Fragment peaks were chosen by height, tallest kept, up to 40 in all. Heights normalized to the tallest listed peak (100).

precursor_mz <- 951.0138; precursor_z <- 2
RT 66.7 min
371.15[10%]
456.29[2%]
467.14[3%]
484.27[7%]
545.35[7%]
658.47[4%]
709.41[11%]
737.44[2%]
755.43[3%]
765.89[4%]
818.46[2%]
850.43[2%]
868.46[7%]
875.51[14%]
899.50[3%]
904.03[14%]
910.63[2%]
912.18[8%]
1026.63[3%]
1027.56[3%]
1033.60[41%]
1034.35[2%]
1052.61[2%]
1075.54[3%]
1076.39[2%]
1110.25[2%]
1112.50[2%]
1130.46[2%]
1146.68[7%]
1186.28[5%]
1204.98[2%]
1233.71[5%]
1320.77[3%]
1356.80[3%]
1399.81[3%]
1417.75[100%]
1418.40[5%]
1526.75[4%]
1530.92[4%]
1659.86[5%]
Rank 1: LQEIPSSISAGC(+57.02)LGLSLR (confidence 99%)
Mods: carbamidomethylation on C12 | Calculated monoisotopic mass: 1900.0088 Da | Precursor error: +2.2 ppm | Share of listed intensity explained: 82% | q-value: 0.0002
Annotated peaks:
545.35,y5
658.47,y6
818.46,y7
875.51,y8
1033.60,y10
1146.68,y11
1233.71,y12
1320.77,y13
1417.75,y14
709.41,y14^2
1530.92,y15
765.89,y15^2
1659.86,y16
371.15,b3
484.27,b4
755.43,b7
868.46,b8
1026.63,b10
1356.80,b13
1526.75,b15
1399.81,y14-H2O
467.14,b4-NH3
737.44,b7-H2O
850.43,b8-H2O
456.29,a4

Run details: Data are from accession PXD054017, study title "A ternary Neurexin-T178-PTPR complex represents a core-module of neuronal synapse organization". Species in the dataset: Mus musculus and Rattus norvegicus. Sample details: material: brain membrane fraction; treatment: affinity purification with anti-NRX1-3; method: Orbitrap Elite, CID top10. Cleavage enzyme: trypsin. Fragmentation was done with CID. Fragment m/z values are accurate only to about 0.5.